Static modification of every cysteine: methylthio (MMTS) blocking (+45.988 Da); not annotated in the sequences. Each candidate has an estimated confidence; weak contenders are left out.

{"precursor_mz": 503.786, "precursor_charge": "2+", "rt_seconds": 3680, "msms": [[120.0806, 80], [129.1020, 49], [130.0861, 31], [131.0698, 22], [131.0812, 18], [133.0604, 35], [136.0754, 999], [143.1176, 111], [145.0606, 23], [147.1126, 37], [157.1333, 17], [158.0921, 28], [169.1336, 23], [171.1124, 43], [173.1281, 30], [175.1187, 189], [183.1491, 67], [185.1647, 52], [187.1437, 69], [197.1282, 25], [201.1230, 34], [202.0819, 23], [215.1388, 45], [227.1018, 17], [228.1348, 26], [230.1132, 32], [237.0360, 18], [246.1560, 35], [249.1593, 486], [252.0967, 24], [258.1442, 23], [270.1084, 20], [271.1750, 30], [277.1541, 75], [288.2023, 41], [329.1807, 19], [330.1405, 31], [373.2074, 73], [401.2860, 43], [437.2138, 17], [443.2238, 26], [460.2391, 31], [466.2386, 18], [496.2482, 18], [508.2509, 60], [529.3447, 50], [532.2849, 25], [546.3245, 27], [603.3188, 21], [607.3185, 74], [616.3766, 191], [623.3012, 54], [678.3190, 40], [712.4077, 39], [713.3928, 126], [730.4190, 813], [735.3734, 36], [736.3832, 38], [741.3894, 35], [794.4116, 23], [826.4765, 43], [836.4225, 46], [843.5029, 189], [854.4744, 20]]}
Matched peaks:
y1 175.1187
y2 288.2023
y3 401.2860
y4 529.3447
y5 616.3766
y6 730.4190
y7 843.5029
b2 277.1541
y1-NH3 158.0921
y2-NH3 271.1750
y6-H2O 712.4077
y6-NH3 713.3928
y7-NH3 826.4765
a2 249.1593
internal-NS 202.0819
internal-LN 228.1348
internal-SQL 329.1807
internal-NSQ 330.1405
internal-LNSQ 443.2238
imm(Y) 136.0754
Top candidate: YLNSQLLR - 0.99
Modifications: none | Elemental formula: C45H75N13O13 | Backbone bonds with an ion: 7 of 7 | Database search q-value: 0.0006 | Measured neutral mass: 1005.557 Da | Order taken from the database: none

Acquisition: The sample material stems from Marchantia polymorpha. Protease used: trypsin. Instrument = Orbitrap Exploris 480; fragmentation = HCD.